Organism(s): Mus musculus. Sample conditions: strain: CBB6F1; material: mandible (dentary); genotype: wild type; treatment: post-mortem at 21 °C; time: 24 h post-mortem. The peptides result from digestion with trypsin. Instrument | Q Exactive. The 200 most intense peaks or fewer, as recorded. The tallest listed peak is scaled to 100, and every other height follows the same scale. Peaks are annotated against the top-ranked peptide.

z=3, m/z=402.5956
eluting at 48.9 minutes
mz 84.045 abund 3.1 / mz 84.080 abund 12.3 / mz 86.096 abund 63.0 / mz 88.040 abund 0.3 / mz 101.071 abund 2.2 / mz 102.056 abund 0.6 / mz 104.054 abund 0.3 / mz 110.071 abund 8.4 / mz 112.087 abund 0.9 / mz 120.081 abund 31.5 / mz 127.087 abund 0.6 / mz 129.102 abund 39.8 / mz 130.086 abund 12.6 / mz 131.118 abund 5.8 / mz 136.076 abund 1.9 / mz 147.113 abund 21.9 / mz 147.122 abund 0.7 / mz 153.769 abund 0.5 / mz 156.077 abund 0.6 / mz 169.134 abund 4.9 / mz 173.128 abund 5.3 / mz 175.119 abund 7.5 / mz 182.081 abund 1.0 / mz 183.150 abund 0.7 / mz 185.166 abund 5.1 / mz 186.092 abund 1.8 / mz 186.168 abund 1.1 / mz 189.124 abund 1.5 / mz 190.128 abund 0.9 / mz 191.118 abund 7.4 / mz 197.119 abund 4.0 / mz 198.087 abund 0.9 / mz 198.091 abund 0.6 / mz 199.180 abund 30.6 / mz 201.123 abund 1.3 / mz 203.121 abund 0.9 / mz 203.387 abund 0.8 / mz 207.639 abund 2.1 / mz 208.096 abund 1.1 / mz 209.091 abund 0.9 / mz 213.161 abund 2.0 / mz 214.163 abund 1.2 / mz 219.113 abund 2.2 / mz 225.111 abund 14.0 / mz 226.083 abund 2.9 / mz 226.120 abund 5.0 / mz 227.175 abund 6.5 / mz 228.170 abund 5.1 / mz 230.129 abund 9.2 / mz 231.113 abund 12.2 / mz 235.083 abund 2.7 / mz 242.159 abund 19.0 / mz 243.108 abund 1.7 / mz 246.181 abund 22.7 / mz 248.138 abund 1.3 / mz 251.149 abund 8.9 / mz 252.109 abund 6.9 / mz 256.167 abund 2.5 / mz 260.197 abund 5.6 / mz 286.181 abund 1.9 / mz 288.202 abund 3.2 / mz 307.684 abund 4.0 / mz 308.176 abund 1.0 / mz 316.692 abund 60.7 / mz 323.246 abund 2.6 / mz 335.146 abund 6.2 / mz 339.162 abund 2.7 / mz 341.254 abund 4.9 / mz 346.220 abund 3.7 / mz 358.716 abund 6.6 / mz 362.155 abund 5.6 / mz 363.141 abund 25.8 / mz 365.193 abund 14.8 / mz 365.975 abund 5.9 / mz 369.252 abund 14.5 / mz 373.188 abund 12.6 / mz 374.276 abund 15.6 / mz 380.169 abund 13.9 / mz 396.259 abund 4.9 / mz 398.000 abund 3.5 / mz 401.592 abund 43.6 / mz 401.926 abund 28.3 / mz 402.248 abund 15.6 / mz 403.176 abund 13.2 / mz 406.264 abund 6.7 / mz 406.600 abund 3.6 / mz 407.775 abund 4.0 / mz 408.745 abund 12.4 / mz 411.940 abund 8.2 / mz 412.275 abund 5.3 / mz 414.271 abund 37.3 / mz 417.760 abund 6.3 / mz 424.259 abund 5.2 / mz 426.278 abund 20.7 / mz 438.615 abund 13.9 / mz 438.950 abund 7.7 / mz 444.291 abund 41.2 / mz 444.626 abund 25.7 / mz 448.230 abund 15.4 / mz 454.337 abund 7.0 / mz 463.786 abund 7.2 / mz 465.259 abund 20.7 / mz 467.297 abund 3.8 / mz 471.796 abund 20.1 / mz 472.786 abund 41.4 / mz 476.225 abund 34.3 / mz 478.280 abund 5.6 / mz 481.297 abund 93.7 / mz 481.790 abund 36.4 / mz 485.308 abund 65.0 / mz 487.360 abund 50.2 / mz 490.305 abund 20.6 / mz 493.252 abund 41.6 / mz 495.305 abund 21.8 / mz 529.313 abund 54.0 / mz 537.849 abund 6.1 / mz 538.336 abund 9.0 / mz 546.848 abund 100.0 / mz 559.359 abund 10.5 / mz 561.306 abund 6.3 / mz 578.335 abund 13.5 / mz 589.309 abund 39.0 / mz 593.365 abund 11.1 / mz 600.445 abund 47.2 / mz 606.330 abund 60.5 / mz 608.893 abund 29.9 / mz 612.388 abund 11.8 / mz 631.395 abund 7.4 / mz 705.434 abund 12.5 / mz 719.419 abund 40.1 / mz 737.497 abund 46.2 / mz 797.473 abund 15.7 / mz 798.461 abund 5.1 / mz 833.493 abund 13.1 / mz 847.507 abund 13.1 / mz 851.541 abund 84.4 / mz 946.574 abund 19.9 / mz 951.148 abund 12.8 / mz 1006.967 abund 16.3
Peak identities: 546.848 -> y9++, 851.541 -> y7, 86.096 -> L/I immonium, 606.330 -> b5, 487.360 -> y4, 600.445 -> y5, 737.497 -> y6, 493.252 -> int LQNH, 719.419 -> b6, 129.102 -> y1-H2O, 589.309 -> b5-NH3, 481.790 -> y8-NH3++, 199.180 -> a2, 246.181 -> y2, 147.113 -> y1, 426.278 -> y7++, 490.305 -> y8++, 471.796 -> b8-H2O++, 374.276 -> y3, 365.193 -> int NHI, 369.252 -> y6++, 380.169 -> int QNH, 130.086 -> y1-NH3, 84.080 -> K-NH3 immonium, 538.336 -> y9-NH3++, 251.149 -> int HI, 110.071 -> H immonium, 454.337 -> int ILKV, 252.109 -> int NH, 227.175 -> b2, 417.760 -> y7-NH3++, 478.280 -> int NHIL, 228.170 -> y2-H2O, 341.254 -> int LKV, 84.045 -> Q-NH3 immonium, 101.071 -> Q immonium, 243.108 -> int QN
Rank 1: ILQNHILKVK, 99%
PTMs: none | Chemical formula: C56H100N16O13 | Calculated monoisotopic mass: 1204.7656 Da | Bonds covered: 9 of 9 | Protein match: Periostin (Postn, Q62009) | Cleavage: one end was not made by the enzyme | Order not fixed by the main ion series: none